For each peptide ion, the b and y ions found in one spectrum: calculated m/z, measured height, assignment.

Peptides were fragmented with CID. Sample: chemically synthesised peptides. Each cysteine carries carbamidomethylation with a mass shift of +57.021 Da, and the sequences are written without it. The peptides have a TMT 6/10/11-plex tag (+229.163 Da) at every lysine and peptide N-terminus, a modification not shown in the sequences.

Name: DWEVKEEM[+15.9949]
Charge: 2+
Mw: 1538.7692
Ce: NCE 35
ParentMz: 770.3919
mzs: [687.869,623.348,345.197,558.826,660.319,1195.587,880.465,759.387,781.396,531.276,1009.507,1116.645,1245.688,1374.731]
intensities: [999,480,260,250,230,140,100,80,70,40,40,30,20,20]
assignment: ["b7²⁺","b6²⁺","b1","b5²⁺","b3","y7","y5","b4","y4","b2","y6","b5","b6","b7"]

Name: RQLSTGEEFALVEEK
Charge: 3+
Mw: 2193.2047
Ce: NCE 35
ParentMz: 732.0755
mzs: [674.857,780.933,634.361,845.454,639.338,505.318,846.513,909.975,376.276,565.804,501.283,917.551,1348.706,661.856,714.446,1064.619,1130.600,1277.669,1461.790,436.761,690.366,1001.558,1193.661]
intensities: [999,529,430,300,280,230,170,150,120,110,80,60,40,30,30,30,20,20,20,10,10,10,10]
assignment: ["b10²⁺","b12²⁺","y3","b13²⁺","b9²⁺","y2","y5","b14²⁺","y1","b8²⁺","b7²⁺","y6","b10","y9²⁺","b4","y7","b8","b9","b11","b6²⁺","y10²⁺","b7","y8"]

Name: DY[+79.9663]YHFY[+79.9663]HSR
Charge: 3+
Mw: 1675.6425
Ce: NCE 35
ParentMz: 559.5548
mzs: [444.678,789.308,642.240,751.290,639.727,463.687,395.158,518.212,708.257,545.219,345.197,666.734,888.349,399.210,588.227,262.151,175.119,926.367,1035.417,321.623,1278.447,1089.430]
intensities: [999,929,719,679,529,430,390,390,380,360,310,300,300,290,150,140,70,40,40,30,30,10]
assignment: ["b4²⁺","y5","y4","b3","b6²⁺","y6²⁺","y5²⁺","b5²⁺","b7²⁺","y7²⁺","b1","y8²⁺","b4","y3","b2","y2","y1","y6","b5","y4²⁺","b6","y7"]

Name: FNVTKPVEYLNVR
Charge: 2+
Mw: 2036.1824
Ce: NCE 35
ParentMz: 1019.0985
mzs: [989.541,1048.656,664.378,882.508,1373.819,1447.847,932.043,1660.958,830.983,1346.799,491.282,825.487,590.350,768.945,1863.078,691.398,687.413,773.961,793.420,1546.915,377.239,724.427,673.903,1244.777,1649.967,1764.010,1536.883,501.314,892.489,388.230,446.748,622.892,1145.708,573.358]
intensities: [999,490,470,410,330,310,270,230,220,190,180,180,150,140,130,120,110,100,100,100,90,90,70,70,60,60,40,30,30,20,20,20,20,10]
assignment: ["y8","b5","y5","b11²⁺","b8","y10","b12²⁺","y12","y12²⁺","y9","b2","b10²⁺","b3","b9²⁺","b12","b4","b8²⁺","y11²⁺","y6","y11","b1","y10²⁺","y9²⁺","b7","b10","b11","b9","y4","y7","y3","y7²⁺","b7²⁺","b6","b6²⁺"]

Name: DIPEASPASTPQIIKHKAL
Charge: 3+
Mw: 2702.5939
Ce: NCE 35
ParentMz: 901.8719
mzs: [1123.667,753.500,883.059,345.197,458.281,1180.209,842.446,697.456,931.585,1004.080,1010.536,755.414,975.101,1054.714,684.377,1505.993,1072.609,847.540,1167.798,560.397,1198.615,527.860,640.945,804.024,584.403,1097.568,555.334,704.974,1075.141,1280.882,1408.940,1423.727,1536.811,1649.895,939.498,1251.238,1607.041,1694.073]
intensities: [999,539,460,310,260,260,220,170,170,160,160,150,130,130,120,120,110,100,100,90,80,70,60,60,50,40,30,30,30,30,20,20,20,20,10,10,10,10]
assignment: ["y17²⁺","y9²⁺","y12²⁺","b1","b2","y18²⁺","b6","y4","y13²⁺","b15²⁺","b8","b5","y14²⁺","y5","b4","y9","b16²⁺","y11²⁺","y6","y3","b10","y5²⁺","y7²⁺","y10²⁺","y6²⁺","b9","b3","y8²⁺","y16²⁺","y7","y8","b12","b13","b14","b7","b17²⁺","y10","y11"]